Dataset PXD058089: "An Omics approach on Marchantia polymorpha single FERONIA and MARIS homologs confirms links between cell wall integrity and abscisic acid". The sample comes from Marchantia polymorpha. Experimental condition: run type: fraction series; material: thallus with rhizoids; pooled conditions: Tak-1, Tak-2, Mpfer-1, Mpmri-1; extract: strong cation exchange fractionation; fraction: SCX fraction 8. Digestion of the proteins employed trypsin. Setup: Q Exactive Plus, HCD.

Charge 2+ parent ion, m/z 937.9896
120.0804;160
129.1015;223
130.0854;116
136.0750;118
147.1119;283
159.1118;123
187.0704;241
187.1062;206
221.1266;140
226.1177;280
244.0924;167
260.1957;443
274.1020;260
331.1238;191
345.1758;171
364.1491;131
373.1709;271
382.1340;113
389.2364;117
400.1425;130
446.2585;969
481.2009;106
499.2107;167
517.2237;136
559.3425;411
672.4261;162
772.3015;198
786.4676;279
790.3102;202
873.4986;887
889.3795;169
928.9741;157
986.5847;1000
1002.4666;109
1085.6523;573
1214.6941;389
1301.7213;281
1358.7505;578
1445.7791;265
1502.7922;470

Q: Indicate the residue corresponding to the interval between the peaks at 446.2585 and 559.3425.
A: The match is leucine or isoleucine (L/I): gap 113.0840, residue mass 113.0841.

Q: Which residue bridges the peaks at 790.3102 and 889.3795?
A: The distance between the peaks is 99.0693, which fits the residue mass of valine (V), 99.0684.

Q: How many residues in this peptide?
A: It has 19 residues.

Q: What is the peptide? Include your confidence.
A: VSGEGSGSEVLSNLIGELK
Probability: 0.99
Other possibilities: n/a

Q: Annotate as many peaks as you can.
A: 129.1015 -> y1-H2O; 130.0854 -> y1-NH3; 147.1119 -> y1; 159.1118 -> a2; 187.0704 -> internal GE; 187.1062 -> b2; 226.1177 -> b3-H2O; 244.0924 -> internal GEG; 260.1957 -> y2; 274.1020 -> internal SGE; 331.1238 -> internal SGEG; 345.1758 -> a4; 373.1709 -> b4; 389.2364 -> y3; 446.2585 -> y4; 499.2107 -> b6-H2O; 517.2237 -> b6; 559.3425 -> y5; 672.4261 -> y6; 772.3015 -> b9-H2O; 786.4676 -> y7; 790.3102 -> b9; 873.4986 -> y8; 889.3795 -> b10; 928.9741 -> p-H2O^2; 986.5847 -> y9; 1002.4666 -> b11; 1085.6523 -> y10; 1214.6941 -> y11; 1301.7213 -> y12; 1358.7505 -> y13; 1445.7791 -> y14; 1502.7922 -> y15

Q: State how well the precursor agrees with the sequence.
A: The calculated value is m/z 937.9889, and the resulting error is +0.7 ppm.

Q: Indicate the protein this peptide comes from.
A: phosphoglucomutase (alpha-D-glucose-1,6-bisphosphate-dependent) (Mp_4g11210, A0AAF6B8Q8), residues 480 to 498; the same sequence is also encoded elsewhere (other genes: 1).

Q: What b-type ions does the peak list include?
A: b2, b4, b6, b9, b10 and b11.